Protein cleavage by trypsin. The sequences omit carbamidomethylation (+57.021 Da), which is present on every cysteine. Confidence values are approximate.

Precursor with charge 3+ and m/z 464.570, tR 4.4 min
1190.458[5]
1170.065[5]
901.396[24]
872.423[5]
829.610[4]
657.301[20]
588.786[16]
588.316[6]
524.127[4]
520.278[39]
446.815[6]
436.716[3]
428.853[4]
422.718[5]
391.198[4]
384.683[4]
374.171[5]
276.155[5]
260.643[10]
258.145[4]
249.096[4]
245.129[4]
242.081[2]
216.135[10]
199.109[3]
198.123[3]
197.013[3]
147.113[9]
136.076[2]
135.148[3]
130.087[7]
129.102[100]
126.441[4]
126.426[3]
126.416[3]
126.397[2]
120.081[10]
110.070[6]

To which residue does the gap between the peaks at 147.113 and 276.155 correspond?
A difference of 129.042 is observed; it matches glutamate (E), residue mass 129.043.

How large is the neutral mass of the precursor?
Multiplying (m/z − 1.00728) by 3 gives a neutral mass of 1390.688 Da.

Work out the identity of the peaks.
110.07	immonium H
120.08	immonium F
129.10	y1-H2O
130.09	y1-NH3
147.11	y1
198.12	b2-H2O
199.11	b2-NH3
216.14	b2
245.13	internal-PF
258.15	y2-H2O
260.64	y4(2+)
276.16	y2
374.17	internal-PFE
384.68	y6-H2O(2+)
391.20	internal-FKD
436.72	b7(2+)
520.28	y4
588.32	b5-H2O
588.79	y9(2+)
872.42	b7
901.40	y7

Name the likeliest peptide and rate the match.
SKFKDEHPFEK (prob. 0.99)

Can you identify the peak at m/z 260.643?
The m/z 260.643 peak is y4(2+), meaning the last 4 residues (PFEK), charge 2+.

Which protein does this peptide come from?
Autophagy-related protein (SMACR_02305, A0A8S8ZTG1), residues 3 to 13.

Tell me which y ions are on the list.
y1, y2, y4, y7 and y9.

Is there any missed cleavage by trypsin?
missed=2; after K2 and K4.